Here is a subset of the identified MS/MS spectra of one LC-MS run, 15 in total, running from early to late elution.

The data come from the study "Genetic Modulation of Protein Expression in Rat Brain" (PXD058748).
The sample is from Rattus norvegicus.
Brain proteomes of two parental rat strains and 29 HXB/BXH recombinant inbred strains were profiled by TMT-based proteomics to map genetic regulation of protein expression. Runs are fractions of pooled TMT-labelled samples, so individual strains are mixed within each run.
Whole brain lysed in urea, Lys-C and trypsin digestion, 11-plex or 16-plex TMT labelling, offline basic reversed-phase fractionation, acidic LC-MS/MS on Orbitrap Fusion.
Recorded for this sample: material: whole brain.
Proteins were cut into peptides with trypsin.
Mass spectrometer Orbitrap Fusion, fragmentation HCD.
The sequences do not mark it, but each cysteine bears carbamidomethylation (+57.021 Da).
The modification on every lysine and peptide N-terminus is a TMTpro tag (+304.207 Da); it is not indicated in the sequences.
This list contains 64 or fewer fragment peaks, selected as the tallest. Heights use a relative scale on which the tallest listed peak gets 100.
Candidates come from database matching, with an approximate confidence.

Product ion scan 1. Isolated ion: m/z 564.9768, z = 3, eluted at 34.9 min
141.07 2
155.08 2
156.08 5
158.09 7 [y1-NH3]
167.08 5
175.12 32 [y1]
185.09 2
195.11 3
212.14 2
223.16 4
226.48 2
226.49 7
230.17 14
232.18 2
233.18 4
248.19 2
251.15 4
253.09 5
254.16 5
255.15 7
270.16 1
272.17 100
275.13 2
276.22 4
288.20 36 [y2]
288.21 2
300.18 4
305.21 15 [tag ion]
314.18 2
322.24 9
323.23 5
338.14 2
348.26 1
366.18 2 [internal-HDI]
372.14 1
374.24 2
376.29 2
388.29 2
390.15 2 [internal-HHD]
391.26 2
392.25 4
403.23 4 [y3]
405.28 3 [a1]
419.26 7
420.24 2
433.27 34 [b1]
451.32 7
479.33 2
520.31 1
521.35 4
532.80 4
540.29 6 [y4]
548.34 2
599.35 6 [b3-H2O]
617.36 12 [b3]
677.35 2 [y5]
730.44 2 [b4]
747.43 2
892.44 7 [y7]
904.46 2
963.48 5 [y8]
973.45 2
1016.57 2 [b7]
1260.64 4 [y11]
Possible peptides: {"QPSIASQHHDIR": 0.99}

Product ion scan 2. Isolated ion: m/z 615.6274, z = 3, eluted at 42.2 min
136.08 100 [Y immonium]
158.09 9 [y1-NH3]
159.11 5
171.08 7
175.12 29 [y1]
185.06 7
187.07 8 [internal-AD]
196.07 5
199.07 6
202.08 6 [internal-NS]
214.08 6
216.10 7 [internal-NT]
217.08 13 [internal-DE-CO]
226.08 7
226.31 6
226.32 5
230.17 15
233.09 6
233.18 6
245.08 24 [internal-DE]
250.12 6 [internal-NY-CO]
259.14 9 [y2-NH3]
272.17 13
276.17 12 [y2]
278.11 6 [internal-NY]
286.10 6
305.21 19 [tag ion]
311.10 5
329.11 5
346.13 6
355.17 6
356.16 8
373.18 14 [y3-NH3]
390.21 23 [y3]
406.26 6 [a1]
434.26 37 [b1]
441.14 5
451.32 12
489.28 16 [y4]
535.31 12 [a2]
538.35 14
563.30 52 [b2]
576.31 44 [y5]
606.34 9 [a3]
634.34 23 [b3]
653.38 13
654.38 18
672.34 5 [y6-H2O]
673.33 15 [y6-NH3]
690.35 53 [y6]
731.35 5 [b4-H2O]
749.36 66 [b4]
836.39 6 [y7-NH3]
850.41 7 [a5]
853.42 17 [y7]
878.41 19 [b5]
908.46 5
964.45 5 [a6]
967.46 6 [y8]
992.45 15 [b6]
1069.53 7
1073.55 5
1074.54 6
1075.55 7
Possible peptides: {"EEADENYNSVNTR": 0.99}

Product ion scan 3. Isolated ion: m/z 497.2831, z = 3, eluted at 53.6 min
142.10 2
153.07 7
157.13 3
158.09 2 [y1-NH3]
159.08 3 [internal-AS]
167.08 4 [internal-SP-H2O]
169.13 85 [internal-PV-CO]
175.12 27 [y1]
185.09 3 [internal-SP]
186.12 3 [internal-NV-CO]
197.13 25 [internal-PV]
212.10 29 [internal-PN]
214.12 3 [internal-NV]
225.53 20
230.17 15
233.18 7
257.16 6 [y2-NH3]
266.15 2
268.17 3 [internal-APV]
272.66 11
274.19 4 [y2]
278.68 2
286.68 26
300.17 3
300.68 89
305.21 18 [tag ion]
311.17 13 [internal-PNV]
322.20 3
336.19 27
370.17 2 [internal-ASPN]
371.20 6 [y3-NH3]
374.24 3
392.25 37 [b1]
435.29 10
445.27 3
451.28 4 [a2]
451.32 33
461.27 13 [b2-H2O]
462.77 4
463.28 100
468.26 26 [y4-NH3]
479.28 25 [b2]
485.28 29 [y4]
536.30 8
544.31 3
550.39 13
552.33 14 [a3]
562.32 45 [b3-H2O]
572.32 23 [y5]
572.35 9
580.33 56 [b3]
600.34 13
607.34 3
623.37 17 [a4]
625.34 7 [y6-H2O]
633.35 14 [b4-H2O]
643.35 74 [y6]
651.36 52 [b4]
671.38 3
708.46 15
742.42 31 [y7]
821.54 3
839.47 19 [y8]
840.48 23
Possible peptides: {"SSTAPVASPNVR": 0.99}

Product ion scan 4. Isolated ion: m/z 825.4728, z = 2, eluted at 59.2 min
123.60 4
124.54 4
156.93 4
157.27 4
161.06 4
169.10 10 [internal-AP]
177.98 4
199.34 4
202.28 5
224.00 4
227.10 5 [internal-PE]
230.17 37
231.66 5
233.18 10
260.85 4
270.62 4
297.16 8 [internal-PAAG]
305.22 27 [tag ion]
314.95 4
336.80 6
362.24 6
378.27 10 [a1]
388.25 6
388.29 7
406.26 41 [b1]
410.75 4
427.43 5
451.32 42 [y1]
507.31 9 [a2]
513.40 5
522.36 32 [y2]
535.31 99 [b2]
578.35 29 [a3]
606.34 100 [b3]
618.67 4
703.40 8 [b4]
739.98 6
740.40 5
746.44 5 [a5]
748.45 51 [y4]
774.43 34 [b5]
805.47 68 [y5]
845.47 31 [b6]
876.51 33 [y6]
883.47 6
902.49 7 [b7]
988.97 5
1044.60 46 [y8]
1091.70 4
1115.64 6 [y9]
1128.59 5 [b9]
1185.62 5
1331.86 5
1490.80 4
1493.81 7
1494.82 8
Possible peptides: {"TEAPAAGPEAK": 0.99}

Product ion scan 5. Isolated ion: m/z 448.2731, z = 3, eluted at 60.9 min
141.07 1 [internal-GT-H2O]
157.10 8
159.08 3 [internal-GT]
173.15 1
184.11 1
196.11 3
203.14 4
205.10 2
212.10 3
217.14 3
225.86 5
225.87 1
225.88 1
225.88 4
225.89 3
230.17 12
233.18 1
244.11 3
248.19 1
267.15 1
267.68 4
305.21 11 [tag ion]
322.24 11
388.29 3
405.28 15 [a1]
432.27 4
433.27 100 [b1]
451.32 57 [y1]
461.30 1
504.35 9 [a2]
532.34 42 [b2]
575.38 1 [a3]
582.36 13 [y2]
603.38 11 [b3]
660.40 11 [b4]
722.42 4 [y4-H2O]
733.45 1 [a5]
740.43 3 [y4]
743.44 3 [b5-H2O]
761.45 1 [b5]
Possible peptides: {"QVAGTMK": 0.99}

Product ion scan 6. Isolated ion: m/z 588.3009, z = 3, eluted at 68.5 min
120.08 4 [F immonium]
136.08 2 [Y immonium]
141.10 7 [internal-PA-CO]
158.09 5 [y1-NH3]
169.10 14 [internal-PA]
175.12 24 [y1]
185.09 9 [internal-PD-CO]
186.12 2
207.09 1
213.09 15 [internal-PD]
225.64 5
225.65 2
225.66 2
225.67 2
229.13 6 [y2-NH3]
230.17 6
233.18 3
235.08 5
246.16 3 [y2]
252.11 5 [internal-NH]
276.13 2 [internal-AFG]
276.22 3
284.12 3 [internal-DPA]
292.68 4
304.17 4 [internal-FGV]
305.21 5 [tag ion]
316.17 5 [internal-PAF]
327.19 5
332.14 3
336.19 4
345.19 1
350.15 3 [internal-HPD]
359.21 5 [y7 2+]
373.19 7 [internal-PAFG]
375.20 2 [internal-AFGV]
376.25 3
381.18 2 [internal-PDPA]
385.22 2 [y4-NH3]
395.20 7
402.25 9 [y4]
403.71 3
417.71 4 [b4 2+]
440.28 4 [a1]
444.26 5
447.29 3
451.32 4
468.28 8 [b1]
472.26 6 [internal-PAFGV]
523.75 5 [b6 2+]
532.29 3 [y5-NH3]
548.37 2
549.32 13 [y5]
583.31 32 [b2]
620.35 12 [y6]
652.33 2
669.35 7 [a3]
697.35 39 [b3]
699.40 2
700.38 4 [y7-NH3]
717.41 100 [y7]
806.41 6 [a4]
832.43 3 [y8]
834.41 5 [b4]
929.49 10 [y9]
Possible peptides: {"YDNHPDPAFGVAR": 0.99}

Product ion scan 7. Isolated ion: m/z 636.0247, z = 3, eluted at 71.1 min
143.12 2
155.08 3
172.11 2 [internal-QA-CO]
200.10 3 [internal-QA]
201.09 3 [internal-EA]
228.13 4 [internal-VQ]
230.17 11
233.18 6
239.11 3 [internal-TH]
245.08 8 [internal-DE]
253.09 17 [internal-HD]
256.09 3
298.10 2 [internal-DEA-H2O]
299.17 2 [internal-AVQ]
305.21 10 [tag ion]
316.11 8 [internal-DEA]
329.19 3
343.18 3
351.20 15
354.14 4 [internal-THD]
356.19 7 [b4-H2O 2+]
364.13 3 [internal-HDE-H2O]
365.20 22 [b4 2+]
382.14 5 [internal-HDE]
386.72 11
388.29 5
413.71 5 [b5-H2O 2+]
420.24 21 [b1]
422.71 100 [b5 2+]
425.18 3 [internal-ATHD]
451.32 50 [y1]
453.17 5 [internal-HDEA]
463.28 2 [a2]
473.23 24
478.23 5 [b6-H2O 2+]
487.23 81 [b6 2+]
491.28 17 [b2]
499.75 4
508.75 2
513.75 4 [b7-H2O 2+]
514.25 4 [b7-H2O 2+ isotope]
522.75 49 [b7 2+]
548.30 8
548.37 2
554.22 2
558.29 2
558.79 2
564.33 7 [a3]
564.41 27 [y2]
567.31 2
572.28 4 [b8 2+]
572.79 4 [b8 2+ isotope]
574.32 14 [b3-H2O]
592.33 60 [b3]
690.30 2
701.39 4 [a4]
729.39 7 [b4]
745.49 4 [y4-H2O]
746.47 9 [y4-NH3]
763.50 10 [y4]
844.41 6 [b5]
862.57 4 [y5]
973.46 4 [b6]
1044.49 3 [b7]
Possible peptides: {"DATHDEAVQALK": 0.99}

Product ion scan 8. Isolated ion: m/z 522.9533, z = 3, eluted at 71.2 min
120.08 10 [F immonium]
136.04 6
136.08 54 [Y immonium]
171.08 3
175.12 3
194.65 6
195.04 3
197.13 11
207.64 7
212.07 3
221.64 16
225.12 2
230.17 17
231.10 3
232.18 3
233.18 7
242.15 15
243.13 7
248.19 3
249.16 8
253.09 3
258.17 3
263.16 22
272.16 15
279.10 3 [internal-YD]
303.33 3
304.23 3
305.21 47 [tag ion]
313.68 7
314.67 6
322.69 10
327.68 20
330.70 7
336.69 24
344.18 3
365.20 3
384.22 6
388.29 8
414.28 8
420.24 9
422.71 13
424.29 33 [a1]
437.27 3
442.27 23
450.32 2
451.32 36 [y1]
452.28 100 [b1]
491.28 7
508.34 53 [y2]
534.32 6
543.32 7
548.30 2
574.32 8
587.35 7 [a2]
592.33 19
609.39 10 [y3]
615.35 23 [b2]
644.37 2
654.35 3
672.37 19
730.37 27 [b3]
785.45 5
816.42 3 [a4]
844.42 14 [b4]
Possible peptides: {"FYDNNTGK": 0.99}

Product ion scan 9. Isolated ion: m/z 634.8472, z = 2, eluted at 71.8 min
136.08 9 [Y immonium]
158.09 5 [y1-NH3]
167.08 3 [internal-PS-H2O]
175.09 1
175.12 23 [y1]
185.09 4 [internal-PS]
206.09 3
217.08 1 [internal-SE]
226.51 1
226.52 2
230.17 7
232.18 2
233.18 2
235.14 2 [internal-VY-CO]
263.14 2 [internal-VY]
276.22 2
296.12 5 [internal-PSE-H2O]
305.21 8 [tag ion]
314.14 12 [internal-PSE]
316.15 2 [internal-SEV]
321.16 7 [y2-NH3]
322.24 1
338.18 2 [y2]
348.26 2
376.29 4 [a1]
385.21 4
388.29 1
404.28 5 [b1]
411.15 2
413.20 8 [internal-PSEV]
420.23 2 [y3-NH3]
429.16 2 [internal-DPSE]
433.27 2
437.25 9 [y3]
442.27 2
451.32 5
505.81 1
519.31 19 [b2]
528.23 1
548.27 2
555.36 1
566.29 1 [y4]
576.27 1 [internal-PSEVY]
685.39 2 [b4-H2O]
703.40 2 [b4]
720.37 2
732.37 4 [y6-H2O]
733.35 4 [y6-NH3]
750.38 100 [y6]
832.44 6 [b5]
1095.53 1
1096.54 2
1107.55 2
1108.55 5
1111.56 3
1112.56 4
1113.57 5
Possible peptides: {"VDPSEVYR": 0.99}

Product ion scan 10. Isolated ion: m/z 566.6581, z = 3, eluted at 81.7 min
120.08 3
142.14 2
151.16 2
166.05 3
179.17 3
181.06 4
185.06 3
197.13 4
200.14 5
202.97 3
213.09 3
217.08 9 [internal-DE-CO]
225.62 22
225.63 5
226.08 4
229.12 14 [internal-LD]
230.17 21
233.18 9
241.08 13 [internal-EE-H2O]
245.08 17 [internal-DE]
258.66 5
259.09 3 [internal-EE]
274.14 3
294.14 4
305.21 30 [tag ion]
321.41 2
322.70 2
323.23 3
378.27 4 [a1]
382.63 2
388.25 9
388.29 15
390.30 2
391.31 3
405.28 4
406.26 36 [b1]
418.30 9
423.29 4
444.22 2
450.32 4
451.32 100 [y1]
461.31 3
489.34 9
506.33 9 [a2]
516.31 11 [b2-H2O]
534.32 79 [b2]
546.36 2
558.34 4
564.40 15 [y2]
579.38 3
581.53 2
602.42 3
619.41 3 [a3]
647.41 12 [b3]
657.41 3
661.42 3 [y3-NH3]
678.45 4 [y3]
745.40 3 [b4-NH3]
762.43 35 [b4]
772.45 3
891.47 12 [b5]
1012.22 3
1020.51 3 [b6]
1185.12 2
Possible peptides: {"TQLDEENLK": 0.99}

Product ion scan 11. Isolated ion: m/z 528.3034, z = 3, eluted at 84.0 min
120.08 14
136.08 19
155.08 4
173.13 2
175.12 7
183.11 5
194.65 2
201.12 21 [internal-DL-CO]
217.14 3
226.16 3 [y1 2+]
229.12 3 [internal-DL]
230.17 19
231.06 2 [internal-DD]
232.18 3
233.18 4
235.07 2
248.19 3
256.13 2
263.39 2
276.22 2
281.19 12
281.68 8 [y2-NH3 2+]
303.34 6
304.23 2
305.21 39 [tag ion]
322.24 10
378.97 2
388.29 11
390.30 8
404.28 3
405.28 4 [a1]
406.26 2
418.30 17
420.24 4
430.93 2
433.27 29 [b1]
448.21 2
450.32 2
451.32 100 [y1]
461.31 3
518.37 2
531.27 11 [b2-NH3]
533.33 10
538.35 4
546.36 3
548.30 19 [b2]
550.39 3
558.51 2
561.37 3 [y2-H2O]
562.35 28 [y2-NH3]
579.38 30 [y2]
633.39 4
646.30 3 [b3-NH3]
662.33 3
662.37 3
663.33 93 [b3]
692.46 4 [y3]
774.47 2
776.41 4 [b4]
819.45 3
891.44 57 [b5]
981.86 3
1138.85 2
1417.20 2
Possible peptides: {"QDDLDLQK": 0.99}

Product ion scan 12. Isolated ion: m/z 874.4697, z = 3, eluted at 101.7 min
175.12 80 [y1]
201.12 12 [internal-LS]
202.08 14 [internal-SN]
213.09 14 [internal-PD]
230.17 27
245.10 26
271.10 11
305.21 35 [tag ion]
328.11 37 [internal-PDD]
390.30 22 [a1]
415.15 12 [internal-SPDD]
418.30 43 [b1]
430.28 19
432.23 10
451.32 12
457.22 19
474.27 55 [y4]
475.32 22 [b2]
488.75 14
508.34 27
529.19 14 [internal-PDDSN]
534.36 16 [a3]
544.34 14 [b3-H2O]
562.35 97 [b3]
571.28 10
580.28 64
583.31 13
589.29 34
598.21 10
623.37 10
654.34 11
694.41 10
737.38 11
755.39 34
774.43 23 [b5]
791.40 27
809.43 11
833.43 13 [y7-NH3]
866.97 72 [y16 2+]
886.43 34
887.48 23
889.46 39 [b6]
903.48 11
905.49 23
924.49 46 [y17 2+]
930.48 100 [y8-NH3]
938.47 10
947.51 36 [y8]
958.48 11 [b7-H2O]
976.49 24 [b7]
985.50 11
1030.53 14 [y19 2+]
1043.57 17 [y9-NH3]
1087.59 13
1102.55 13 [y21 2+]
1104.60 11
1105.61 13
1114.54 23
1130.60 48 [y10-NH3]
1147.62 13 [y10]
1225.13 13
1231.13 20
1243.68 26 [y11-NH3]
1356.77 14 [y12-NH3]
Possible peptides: {"LGSPDDSNSALLSLPGYRPTTR": 0.90}

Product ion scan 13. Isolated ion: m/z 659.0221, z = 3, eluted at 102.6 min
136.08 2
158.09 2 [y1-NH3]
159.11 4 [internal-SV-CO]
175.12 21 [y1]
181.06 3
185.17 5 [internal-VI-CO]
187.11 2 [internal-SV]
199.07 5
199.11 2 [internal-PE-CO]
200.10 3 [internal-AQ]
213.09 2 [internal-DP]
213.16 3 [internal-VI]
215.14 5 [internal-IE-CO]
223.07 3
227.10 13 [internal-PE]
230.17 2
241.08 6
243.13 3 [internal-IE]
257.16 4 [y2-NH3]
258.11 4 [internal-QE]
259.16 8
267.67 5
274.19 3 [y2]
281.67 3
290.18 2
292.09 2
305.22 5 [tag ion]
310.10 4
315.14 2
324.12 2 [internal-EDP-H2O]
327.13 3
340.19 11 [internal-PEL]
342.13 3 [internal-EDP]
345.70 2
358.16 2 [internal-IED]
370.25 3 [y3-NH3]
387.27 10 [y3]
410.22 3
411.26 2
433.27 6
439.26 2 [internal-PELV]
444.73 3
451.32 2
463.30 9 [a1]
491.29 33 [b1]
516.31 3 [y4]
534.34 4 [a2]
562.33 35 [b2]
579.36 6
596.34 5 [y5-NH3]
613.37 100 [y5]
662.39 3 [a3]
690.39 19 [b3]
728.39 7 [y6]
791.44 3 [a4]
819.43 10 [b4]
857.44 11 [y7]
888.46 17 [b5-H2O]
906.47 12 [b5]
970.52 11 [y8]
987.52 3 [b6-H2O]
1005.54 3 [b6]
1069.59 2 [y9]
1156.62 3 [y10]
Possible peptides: {"WAQESVIEDPELVR": 0.99}

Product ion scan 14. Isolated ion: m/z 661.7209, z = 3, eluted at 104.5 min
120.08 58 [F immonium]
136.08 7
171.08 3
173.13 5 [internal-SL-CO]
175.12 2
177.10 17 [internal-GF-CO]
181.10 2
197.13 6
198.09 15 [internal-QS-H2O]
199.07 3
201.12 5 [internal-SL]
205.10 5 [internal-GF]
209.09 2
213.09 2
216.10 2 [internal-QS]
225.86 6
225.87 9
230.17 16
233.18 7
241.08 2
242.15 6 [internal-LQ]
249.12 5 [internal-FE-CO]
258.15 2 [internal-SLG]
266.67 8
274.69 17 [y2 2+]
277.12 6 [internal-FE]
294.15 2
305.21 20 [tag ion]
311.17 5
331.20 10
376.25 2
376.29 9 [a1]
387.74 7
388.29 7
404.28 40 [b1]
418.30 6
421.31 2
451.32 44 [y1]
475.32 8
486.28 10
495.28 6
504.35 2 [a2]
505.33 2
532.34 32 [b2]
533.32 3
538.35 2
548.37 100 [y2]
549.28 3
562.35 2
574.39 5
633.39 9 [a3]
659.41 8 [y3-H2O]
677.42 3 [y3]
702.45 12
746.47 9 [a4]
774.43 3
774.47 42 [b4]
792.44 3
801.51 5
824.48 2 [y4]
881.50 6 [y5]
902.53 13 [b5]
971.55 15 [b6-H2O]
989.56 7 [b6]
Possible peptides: {"VQELQSLGFEPK": 0.99}

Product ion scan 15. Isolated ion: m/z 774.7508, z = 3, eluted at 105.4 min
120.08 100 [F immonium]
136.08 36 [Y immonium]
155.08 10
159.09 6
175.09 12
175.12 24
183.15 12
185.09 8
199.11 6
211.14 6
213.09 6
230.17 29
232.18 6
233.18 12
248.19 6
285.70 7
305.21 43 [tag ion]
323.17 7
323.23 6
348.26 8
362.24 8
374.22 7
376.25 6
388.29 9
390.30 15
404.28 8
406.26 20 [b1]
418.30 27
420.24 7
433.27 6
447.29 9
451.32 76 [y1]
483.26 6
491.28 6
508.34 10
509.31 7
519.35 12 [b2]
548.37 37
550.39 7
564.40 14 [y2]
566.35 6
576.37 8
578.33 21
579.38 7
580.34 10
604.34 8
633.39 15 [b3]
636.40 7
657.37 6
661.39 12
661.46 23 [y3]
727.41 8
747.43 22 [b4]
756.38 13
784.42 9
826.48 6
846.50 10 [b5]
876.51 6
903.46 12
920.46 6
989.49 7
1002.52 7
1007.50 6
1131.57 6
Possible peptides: {"TLNNVFDECYTPLK": 0.90}